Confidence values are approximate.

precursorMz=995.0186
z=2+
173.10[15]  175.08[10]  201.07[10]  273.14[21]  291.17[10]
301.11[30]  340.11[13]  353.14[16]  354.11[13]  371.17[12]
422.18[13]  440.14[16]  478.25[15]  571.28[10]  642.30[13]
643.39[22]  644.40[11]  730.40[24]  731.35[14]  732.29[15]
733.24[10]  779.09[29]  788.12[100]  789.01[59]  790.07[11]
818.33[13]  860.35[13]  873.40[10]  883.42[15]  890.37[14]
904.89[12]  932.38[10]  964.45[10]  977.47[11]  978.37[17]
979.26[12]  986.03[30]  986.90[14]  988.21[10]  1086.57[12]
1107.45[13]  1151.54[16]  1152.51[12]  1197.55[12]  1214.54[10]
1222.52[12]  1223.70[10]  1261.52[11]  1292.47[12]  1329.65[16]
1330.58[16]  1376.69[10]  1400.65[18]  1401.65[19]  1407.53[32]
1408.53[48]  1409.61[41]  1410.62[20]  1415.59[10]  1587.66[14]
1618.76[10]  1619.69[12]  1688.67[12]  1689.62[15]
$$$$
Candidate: none found

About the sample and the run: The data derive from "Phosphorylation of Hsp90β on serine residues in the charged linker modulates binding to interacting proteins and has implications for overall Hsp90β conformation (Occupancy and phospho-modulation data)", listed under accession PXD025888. Sample from Homo sapiens. MS instrument: Orbitrap Fusion. Fragment tolerance: 0.5 m/z.